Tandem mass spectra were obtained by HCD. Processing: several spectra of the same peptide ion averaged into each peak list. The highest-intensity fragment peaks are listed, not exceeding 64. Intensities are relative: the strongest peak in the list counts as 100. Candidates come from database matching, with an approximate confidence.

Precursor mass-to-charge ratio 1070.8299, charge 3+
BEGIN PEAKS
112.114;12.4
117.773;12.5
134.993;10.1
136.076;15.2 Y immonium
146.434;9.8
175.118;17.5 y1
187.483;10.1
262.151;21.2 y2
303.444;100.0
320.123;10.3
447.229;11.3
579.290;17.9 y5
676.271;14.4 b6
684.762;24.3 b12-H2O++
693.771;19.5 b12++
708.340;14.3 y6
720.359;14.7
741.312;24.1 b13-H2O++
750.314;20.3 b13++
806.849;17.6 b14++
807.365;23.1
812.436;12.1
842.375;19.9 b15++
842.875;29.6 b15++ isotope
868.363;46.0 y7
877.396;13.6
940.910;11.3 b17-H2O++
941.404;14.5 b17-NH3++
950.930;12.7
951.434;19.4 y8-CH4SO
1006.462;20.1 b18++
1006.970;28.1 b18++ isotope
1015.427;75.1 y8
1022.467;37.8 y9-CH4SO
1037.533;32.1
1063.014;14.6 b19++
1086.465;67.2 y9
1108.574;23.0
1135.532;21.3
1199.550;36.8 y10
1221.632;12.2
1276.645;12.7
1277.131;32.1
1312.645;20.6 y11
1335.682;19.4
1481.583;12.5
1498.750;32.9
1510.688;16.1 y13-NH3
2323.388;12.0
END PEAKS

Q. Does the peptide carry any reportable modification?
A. Yes, the following: oxidation on M1, carbamidomethylation on C22 and oxidation on M25.

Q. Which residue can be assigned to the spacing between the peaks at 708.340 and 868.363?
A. Gap 160.023: cysteine (C) with carbamidomethylation, residue mass 160.031.

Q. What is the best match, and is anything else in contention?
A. M[+15.9949]REGEGYTTDETLLASQILAFC[+57.0215]EGM[+15.9949]LSR, 99%

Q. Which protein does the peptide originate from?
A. Nucleoid occlusion factor SlmA (slmA, P0C093), residues 145 to 172.

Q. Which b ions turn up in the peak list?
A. b6, b12, b13, b14, b15, b18 and b19.

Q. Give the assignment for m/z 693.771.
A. That peak, m/z 693.771, is b12++: the first 12 residues (MREGEGYTTDET), charge 2+.